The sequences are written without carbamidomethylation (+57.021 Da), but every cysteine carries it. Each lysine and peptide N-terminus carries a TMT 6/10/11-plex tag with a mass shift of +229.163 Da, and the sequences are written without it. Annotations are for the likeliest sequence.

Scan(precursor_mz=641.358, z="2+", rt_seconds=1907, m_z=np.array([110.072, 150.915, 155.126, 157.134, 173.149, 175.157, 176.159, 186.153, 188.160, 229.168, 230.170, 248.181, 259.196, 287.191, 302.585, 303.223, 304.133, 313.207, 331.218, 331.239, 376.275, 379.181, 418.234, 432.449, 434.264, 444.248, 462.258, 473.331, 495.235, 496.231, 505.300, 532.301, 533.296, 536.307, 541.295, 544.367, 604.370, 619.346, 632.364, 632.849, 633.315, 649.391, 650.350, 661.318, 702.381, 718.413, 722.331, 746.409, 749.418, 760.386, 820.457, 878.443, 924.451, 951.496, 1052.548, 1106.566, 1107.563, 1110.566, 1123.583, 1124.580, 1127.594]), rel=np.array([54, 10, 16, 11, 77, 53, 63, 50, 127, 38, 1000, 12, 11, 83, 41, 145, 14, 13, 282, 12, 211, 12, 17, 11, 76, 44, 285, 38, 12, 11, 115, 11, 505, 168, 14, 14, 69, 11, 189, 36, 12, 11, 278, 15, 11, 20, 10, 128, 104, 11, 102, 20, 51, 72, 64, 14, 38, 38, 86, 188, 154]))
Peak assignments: y1 at 376.275, y2 at 536.307, y3 at 650.350, y4 at 749.418, y5 at 820.457, y6 at 951.496, b1 at 331.218, b2 at 462.258, b3 at 533.296, b4 at 632.364, b5 at 746.409, b2-H2O at 444.248, a1 at 303.223, a2 at 434.264, a3 at 505.300, a4 at 604.370, a5 at 718.413, parent-NH3(2+) at 632.849, cleaved tag at 230.170
Candidate peptides:
#1 TMAVNCK: confident
Molecular formula: C48[13C]8H98N12[15N]2O15S2; Calculated monoisotopic mass: 1280.6987 Da; Bond coverage: 6 of 6; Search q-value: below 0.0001; Organism: Mus musculus; Precursor neutral mass: 1280.701 Da

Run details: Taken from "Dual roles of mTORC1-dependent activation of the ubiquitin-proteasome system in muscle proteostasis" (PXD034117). The sample is from Mus musculus. Sample conditions: material: skeletal muscle. Peptides were produced with trypsin as the protease. The measurements were made on Q Exactive HF.